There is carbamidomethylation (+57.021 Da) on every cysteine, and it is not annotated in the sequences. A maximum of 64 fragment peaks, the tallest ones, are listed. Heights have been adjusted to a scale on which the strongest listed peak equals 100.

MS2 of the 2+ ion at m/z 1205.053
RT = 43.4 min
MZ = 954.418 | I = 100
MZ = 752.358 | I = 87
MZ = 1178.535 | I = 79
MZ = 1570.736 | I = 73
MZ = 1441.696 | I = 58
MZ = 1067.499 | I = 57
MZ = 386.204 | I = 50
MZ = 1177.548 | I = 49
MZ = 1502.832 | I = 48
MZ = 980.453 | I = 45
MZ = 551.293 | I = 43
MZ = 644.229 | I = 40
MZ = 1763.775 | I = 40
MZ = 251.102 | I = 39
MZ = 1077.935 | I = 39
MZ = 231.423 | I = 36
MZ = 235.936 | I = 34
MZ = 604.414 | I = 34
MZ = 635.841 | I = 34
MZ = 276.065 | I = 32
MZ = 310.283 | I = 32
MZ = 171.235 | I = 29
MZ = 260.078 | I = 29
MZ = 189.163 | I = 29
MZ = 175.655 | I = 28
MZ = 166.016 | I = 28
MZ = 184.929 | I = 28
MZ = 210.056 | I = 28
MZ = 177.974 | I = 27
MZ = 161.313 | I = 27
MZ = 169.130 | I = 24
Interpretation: YSLDCSIEFVQISDSNFEQK
How sure: 90%
Not ruled out: none
Mods: only the fixed ones | Intensity explained: 47% | Backbone bonds with an ion: 6 of 19 | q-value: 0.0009 | Protein: Secretion system C-terminal sorting domain-containing protein (Fjoh_1188, A5FKP5) | Taxon: Flavobacterium johnsoniae | Measured neutral mass: 2408.091 Da | Order not fixed by the main ion series: Y1-S2, L3-I7, F9-Q11, S13-D14, S15-K20
Matched peaks:
MZ = 954.418 | I = 100 | ann = y8+
MZ = 752.358 | I = 87 | ann = y6+
MZ = 1178.535 | I = 79 | ann = y10-NH3+
MZ = 1570.736 | I = 73 | ann = y13+
MZ = 1441.696 | I = 58 | ann = y12+
MZ = 1067.499 | I = 57 | ann = y9+
MZ = 386.204 | I = 50 | ann = y3-H2O+
MZ = 1177.548 | I = 49 | ann = y10-H2O+
MZ = 1502.832 | I = 48 | ann = unassigned
MZ = 980.453 | I = 45 | ann = unassigned
MZ = 551.293 | I = 43 | ann = unassigned
MZ = 644.229 | I = 40 | ann = unassigned
MZ = 1763.775 | I = 40 | ann = unassigned
MZ = 251.102 | I = 39 | ann = b2+
MZ = 1077.935 | I = 39 | ann = unassigned
MZ = 231.423 | I = 36 | ann = unassigned
MZ = 235.936 | I = 34 | ann = unassigned
MZ = 604.414 | I = 34 | ann = unassigned
MZ = 635.841 | I = 34 | ann = unassigned
MZ = 276.065 | I = 32 | ann = DC internal
MZ = 310.283 | I = 32 | ann = unassigned
MZ = 171.235 | I = 29 | ann = unassigned
MZ = 260.078 | I = 29 | ann = unassigned
MZ = 189.163 | I = 29 | ann = unassigned
MZ = 175.655 | I = 28 | ann = unassigned
MZ = 166.016 | I = 28 | ann = unassigned
MZ = 184.929 | I = 28 | ann = unassigned
MZ = 210.056 | I = 28 | ann = unassigned
MZ = 177.974 | I = 27 | ann = unassigned
MZ = 161.313 | I = 27 | ann = unassigned
MZ = 169.130 | I = 24 | ann = unassigned

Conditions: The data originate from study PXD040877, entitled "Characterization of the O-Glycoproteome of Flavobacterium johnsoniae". The sample derives from Flavobacterium johnsoniae UW101. Recorded for this sample: strain: UW101; extract: SDS-PAGE gel bands, trypsin digest. The protease here was trypsin. The mass spectrometer was Orbitrap Fusion Lumos.